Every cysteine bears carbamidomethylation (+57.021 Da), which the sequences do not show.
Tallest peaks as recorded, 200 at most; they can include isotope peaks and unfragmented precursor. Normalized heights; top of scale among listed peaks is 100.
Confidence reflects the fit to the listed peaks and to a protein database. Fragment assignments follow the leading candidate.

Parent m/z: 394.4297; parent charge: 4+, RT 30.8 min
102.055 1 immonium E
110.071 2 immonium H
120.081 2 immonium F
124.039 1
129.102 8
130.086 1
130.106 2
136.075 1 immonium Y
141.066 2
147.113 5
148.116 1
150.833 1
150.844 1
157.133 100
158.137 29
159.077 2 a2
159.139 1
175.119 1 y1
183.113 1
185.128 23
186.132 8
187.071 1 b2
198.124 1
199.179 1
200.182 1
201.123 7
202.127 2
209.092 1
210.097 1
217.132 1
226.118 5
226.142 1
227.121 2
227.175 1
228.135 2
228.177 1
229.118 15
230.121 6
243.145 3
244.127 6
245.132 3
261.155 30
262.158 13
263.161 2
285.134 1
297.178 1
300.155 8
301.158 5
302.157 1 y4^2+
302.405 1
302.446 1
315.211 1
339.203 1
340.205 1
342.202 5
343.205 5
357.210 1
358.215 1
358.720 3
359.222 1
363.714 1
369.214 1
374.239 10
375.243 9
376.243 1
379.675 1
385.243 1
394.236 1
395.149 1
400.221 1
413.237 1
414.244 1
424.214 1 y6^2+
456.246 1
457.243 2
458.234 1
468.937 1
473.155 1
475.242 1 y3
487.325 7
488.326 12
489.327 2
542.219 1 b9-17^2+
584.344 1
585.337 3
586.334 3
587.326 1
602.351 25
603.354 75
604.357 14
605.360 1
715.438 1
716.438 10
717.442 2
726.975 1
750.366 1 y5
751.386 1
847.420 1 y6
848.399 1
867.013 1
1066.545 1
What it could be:
* GEPCHFPFQYHR (uncertain)
Measured neutral mass: 1573.690 Da

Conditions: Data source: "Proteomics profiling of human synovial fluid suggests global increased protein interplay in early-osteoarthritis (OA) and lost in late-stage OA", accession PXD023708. Species: Homo sapiens. Peptides were produced with trypsin as the protease. Data were collected with HCD fragmentation on Q Exactive HF-X.